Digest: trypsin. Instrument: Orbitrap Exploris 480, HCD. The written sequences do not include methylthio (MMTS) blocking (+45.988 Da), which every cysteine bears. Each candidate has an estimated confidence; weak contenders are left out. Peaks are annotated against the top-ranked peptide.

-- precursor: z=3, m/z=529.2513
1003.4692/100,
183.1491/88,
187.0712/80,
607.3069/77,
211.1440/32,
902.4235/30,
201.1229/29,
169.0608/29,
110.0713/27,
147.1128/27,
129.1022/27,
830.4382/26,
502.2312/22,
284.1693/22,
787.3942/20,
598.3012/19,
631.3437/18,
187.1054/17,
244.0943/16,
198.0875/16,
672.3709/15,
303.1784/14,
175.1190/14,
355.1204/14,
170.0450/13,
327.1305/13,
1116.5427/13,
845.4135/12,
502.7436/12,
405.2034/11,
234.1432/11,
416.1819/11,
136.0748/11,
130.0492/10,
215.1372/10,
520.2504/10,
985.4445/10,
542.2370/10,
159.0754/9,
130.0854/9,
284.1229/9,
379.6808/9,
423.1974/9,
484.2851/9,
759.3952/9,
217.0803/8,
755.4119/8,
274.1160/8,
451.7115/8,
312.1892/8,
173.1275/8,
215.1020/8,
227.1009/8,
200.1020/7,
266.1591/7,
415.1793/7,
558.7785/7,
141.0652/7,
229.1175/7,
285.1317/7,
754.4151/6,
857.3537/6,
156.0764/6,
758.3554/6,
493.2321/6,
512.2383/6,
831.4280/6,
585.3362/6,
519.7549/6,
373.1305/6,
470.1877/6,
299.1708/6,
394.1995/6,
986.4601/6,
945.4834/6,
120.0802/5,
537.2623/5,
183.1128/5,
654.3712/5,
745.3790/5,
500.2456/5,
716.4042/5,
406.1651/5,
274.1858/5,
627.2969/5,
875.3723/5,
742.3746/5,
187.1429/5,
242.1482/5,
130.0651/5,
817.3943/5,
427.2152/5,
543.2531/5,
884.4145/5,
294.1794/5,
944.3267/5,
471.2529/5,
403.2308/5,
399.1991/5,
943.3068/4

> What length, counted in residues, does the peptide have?
Length: 15 residues.

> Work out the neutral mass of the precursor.
(m/z − 1.00728) × 3 = 1584.732 Da.

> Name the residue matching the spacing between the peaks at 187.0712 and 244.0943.
Spacing 57.0231 -> glycine (G), residue mass 57.0215.

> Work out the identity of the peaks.
ion	m/z
immonium H	110.0713
y1-H2O	129.1022
y1-NH3	130.0854
y1	147.1128
a2	159.0754
b2-H2O	169.0608
internal SL-CO	173.1275
internal SL-H2O	183.1128
internal PI-CO	183.1491
b2	187.0712
internal IT-CO	187.1429
internal SL	201.1229
internal PI	211.1440
internal IT	215.1372
internal TD	217.0803
internal EP	227.1009
b3	244.0943
y2-H2O	266.1591
internal GEP	284.1229
y2	284.1693
internal PIT-H2O	294.1794
internal PIT	312.1892
b4-H2O	355.1204
b4	373.1305
y7(2+)	394.1995
internal PITD	427.2152
y8(2+)	451.7115
b5	470.1877
y4	484.2851
y9-H2O(2+)	493.2321
y9(2+)	502.2312
y10(2+)	558.7785
y5	585.3362
y11-H2O(2+)	598.3012
y11(2+)	607.3069
y6	672.3709
y7	787.3942
y8-H2O	884.4145
y8	902.4235
y9-H2O	985.4445
y9-NH3	986.4601
y9	1003.4692
y10	1116.5427

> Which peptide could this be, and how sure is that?
#1 EGGEPITDDSTSLHK - 0.99

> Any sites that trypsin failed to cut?
There are none.